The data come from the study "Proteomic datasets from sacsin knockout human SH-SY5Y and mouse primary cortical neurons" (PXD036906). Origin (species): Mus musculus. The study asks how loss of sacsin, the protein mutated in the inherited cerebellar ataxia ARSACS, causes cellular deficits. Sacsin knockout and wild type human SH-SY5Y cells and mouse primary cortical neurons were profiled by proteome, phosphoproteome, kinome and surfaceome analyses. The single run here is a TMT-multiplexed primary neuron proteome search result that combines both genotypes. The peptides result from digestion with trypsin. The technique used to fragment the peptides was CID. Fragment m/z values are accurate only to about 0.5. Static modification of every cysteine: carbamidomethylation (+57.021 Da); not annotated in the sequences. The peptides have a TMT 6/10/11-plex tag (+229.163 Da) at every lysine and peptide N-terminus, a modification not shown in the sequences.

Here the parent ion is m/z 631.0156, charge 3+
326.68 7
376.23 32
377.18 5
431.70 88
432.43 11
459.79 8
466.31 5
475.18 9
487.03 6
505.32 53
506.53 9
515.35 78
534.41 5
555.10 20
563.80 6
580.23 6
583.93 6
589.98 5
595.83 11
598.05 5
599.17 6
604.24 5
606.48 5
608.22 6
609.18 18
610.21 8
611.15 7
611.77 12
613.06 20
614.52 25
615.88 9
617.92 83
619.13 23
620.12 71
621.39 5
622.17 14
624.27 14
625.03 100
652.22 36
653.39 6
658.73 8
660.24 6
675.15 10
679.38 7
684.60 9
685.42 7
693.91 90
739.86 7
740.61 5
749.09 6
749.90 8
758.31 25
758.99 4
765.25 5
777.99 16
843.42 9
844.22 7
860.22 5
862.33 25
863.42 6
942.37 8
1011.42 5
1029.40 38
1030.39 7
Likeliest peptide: VGNVNDNSPLFEK (prob. 0.99)
PTMs: only the fixed ones
Chemical formula: C78[13C]8H137N19[15N]2O26
Mass error: -0.2 ppm
Intensity explained: 60%
Bond coverage: 8 of 12
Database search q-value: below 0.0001
Protein's organism: Mus musculus
Precursor neutral mass: 1890.025 Da
Marked peaks: y1 (376.23) | y2 (505.32) | y3 (652.22) | y4 (765.25) | y5 (862.33) | y5^2+ (431.70) | y6^2+ (475.18) | y8^2+ (589.98) | b4 (599.17) | b7 (942.37) | b8 (1029.40) | b8^2+ (515.35) | b9^2+ (563.80) | b10^2+ (620.12) | b11^2+ (693.91) | b12^2+ (758.31) | b8-H2O (1011.42) | p-H2O^3+ (625.03) | y1 isotope (377.18) | y3 isotope (653.39) | y5 isotope (863.42) | b8 isotope (1030.39)